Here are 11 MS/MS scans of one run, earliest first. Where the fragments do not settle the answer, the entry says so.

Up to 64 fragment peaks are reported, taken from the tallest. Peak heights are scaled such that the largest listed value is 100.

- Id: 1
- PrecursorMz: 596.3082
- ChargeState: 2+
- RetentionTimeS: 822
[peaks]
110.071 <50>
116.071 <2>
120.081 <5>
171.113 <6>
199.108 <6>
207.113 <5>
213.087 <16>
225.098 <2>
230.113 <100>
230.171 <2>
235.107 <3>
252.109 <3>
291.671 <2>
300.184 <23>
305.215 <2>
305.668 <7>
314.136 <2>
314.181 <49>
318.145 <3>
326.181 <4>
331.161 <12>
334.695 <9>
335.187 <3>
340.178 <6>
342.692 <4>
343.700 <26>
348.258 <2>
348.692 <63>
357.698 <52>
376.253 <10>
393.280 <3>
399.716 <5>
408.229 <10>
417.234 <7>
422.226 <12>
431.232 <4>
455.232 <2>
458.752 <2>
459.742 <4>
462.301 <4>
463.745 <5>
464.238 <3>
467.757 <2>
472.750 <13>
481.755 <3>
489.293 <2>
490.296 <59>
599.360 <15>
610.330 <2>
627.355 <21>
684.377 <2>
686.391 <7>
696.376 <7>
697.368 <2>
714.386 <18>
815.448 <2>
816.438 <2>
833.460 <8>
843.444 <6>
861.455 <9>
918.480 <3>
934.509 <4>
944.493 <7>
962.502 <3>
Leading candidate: no confident match

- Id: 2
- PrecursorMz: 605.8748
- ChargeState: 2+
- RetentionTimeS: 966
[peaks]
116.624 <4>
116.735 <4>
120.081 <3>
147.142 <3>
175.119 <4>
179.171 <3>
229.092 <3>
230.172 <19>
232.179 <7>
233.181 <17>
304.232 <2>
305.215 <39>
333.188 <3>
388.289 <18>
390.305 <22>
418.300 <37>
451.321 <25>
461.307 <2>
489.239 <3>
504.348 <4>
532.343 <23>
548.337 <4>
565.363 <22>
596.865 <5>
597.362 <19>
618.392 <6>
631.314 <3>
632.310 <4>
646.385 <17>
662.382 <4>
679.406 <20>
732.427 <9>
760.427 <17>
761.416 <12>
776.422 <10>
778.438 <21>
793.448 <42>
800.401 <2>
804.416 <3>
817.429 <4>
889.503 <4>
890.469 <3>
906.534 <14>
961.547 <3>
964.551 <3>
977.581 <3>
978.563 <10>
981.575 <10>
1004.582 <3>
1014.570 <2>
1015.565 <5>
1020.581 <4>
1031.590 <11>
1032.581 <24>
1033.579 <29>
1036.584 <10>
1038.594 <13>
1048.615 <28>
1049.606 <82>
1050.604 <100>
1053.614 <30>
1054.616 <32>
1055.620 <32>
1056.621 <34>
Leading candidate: unassigned

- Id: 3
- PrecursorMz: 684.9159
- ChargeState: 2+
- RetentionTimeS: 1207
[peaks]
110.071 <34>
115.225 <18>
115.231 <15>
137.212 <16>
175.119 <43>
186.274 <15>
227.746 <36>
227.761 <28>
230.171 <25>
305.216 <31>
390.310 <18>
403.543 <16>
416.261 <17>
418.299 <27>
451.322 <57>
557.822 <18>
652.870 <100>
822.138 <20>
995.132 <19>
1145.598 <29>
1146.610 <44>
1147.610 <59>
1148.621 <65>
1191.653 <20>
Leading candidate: unidentified

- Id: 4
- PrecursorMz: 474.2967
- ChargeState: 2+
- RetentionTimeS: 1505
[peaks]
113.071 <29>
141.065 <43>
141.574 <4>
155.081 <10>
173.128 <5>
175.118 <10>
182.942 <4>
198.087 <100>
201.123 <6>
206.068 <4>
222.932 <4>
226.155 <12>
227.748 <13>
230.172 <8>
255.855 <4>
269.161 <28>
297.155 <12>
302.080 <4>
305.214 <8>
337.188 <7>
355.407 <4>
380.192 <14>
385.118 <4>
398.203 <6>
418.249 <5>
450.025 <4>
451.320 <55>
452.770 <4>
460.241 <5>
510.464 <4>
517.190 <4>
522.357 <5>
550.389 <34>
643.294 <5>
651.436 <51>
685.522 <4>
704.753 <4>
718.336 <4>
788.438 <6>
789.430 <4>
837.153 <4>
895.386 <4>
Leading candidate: unidentified

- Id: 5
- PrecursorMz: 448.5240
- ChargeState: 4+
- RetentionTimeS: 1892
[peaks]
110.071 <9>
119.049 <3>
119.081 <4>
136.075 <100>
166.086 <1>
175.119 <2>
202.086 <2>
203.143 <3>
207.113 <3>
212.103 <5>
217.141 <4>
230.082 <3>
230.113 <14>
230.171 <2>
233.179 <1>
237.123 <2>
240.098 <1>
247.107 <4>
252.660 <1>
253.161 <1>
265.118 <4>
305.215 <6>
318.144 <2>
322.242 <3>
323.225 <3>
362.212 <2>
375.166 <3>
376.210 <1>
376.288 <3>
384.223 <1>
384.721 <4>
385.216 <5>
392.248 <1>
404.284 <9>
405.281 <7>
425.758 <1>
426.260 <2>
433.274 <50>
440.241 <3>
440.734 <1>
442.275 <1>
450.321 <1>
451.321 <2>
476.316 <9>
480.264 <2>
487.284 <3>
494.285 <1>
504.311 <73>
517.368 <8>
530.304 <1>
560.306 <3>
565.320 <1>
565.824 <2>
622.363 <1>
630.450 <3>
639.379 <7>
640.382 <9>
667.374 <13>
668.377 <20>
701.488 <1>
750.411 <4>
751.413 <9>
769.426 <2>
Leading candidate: unknown

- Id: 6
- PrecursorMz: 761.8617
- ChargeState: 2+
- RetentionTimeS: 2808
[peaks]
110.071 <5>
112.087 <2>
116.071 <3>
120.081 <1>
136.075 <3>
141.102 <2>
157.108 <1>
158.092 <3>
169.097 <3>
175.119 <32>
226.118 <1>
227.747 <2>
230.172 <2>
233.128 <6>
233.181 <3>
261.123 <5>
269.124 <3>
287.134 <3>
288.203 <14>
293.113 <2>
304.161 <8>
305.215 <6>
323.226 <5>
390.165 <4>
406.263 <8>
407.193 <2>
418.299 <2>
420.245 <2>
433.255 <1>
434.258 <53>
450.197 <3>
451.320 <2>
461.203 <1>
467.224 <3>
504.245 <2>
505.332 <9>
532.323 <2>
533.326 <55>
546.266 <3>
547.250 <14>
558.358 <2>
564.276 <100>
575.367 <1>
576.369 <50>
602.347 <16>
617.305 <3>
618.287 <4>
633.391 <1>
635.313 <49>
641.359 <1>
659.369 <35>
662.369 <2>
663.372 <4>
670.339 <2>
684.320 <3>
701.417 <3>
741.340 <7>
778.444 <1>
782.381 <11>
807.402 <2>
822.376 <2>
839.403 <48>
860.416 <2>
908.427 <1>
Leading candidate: no reliable match

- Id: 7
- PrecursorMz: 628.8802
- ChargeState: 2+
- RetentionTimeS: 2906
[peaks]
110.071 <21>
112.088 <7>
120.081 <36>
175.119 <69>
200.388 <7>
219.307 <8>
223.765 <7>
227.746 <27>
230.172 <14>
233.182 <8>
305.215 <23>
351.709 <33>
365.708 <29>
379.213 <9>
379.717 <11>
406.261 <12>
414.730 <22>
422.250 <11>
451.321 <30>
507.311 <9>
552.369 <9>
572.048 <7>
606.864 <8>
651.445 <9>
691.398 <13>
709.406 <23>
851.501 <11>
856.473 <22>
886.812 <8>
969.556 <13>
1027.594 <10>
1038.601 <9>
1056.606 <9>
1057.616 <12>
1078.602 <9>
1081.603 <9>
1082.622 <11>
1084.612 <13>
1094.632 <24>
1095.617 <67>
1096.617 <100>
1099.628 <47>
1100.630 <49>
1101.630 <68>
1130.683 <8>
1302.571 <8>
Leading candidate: [TMTpro]-TTTTFLLR
Conf.: strong
Alternatives: none
Elemental formula: C51[13C]7H98N12[15N]2O16 | Calculated monoisotopic mass: 1255.7461 Da | Mass error: -0.2 ppm | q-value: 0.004 | Source protein: DENN domain-containing protein 3 (DENND3, A2RUS2) | Order not fixed by the main ion series: none
Peak labels: 112.088 [imm R-17] | 120.081 [imm F] | 175.119 [y1] | 305.215 [tag ion] | 406.261 [b1] | 507.311 [b2] | 691.398 [b4-18] | 709.406 [b4] | 851.501 [y7] | 856.473 [b5] | 969.556 [b6]

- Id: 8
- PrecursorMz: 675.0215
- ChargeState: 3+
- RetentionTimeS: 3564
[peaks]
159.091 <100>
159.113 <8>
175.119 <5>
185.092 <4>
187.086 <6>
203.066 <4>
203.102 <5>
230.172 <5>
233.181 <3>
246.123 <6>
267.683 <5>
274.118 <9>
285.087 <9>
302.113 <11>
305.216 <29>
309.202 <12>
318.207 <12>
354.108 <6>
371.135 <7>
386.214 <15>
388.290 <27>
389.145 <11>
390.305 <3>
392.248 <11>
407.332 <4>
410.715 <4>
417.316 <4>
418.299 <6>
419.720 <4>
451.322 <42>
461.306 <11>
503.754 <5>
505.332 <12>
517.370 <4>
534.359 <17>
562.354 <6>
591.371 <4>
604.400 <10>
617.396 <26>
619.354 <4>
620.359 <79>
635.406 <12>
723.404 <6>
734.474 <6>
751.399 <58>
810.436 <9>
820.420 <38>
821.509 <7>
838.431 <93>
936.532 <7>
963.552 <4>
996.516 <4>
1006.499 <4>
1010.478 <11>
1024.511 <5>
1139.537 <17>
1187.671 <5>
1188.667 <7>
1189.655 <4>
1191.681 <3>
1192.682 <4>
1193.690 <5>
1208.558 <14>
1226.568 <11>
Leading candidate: unidentified

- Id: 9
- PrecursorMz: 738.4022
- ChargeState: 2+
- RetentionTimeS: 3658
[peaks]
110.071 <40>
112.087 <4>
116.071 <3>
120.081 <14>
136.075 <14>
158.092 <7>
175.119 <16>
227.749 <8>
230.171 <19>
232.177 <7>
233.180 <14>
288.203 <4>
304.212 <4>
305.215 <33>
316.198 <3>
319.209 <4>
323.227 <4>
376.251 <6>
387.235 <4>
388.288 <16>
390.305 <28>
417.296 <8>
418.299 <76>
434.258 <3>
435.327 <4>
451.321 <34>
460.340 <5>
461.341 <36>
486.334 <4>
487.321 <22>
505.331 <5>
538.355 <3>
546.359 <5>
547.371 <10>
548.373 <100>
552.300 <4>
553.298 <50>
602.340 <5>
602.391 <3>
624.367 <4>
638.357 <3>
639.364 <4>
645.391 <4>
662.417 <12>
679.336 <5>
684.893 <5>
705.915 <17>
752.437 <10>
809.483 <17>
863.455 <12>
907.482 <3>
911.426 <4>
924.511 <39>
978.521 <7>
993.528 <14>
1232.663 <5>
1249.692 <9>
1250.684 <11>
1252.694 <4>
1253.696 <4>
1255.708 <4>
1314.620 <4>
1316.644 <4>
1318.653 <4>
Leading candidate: no peptide assigned

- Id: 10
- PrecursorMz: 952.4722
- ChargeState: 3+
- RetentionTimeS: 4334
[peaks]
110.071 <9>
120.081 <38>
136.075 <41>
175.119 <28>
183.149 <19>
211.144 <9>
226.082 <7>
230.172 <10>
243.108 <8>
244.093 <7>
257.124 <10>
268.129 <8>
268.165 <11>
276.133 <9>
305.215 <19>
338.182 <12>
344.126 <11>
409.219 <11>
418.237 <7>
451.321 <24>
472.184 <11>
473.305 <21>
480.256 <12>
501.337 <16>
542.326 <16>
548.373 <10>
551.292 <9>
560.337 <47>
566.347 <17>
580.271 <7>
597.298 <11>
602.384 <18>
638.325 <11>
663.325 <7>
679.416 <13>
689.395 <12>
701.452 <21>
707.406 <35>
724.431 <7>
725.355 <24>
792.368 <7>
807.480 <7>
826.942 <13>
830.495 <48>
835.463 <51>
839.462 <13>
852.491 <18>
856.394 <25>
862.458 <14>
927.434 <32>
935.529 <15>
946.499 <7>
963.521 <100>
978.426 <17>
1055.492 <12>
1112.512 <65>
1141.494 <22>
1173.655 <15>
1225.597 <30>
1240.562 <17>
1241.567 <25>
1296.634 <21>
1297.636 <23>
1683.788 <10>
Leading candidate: unassigned

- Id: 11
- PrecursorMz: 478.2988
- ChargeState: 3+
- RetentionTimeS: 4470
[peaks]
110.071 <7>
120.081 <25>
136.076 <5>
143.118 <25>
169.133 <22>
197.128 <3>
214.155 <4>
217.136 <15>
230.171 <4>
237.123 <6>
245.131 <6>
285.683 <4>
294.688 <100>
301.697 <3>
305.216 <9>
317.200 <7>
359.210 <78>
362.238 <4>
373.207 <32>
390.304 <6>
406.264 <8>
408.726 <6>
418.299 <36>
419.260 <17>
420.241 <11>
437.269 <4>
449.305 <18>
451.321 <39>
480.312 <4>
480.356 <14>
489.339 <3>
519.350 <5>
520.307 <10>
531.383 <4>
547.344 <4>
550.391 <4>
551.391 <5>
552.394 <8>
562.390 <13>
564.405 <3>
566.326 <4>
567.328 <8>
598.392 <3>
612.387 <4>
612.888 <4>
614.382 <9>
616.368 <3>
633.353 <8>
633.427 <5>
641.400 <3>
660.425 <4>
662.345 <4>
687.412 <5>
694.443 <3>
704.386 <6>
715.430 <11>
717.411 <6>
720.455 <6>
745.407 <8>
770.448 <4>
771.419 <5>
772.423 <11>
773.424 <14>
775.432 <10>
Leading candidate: no confident match

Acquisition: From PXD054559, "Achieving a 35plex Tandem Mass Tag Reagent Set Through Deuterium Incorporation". Organism of origin: Homo sapiens. Recorded for this sample: material: cells. Proteolysis: trypsin. Ion dissociation was performed by HCD.